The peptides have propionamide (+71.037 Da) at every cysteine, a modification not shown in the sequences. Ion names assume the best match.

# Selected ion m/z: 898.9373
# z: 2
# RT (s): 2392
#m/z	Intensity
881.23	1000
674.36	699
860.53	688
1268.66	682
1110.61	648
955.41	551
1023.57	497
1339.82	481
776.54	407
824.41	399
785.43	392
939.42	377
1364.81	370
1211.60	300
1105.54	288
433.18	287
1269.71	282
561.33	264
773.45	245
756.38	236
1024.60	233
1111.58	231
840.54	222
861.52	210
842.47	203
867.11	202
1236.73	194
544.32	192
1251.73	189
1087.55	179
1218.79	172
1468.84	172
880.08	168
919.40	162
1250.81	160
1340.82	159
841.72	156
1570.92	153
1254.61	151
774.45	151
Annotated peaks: 433.18 y4 | 561.33 y5 +Q | 674.36 y6 +L | 773.45 y7 +V | 860.53 y8 +S | 1023.57 y9 +Y | 1110.61 y10 +S | 1211.60 y11 +T | 1268.66 y12 +G | 1339.82 y13 +A | 1468.84 y14 +E | 785.43 y15(2+) +T | 774.45 b8 | 1236.73 b12 | 1364.81 b13 +Q | 544.32 y5-NH3 | 1251.73 y12-NH3 | 776.54 y15-H2O(2+) | 756.38 b8-H2O | 919.40 b9-H2O | 1105.54 b11-H2O | 861.52 y8+i | 1111.58 y10+i | 1269.71 y12+i | 1340.82 y13+i
Candidate: NITEAGTSYSVLQGNDK
Confidence: high
Mods: none; Molecular formula: C75H121N21O30; Share of listed intensity explained: 66%; Cleavages seen: 12 of 16; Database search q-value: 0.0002; Neutral mass: 1795.860 Da

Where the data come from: Experimental condition: run type: fraction series; organism: Methanosaeta and Candidatus Velamenicoccus archaeovorus (enrichment culture); material: cells; medium: methanogenic medium with limonene as carbon source; extract: 10 000 S pellet (10kS cells); fraction: gel slice 04. Digest: trypsin. Instrument used: LTQ Orbitrap Velos. Fragmentation used: CID. Fragments were measured at unit resolution, so match them within 0.5 m/z.